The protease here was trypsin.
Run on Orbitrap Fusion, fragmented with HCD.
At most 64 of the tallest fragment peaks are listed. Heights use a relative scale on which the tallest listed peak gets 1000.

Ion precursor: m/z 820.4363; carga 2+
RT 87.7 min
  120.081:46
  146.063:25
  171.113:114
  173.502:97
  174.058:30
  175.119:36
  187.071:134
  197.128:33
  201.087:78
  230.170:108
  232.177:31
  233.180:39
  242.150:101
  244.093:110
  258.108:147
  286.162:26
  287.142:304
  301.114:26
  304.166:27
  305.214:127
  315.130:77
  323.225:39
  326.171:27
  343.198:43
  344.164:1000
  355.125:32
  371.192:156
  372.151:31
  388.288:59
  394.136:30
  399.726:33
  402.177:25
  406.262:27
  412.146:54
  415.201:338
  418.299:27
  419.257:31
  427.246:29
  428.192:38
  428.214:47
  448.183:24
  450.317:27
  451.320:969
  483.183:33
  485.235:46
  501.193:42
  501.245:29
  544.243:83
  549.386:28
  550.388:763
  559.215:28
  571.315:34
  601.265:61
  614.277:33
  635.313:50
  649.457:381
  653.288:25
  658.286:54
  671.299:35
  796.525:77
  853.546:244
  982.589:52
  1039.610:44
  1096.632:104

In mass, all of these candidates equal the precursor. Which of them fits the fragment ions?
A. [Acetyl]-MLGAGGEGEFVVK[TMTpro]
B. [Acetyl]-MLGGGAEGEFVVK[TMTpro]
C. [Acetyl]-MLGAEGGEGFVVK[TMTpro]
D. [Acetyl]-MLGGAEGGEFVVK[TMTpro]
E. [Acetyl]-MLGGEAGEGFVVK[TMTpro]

Choice C, [Acetyl]-MLGAEGGEGFVVK[TMTpro].

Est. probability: 99%
Peak annotations: [(344.164, "b3"), (451.320, "y1"), (550.388, "y2"), (649.457, "y3"), (415.201, "b4"), (287.142, "b2"), (853.546, "y5"), (371.192, "int LGAE"), (258.108, "int GAE"), (187.071, "int EG"), (305.214, "intact tag"), (171.113, "int LG"), (244.093, "int EGG"), (1096.632, "y8"), (242.150, "int LGA"), (544.243, "b5"), (201.087, "int AE"), (796.525, "y4"), (315.130, "int GAEG"), (601.265, "b6"), (658.286, "b7"), (982.589, "y6"), (120.081, "imm. F"), (1039.610, "y7"), (174.058, "b1"), (304.166, "int GFV"), (301.114, "int GGEG"), (146.063, "a1")]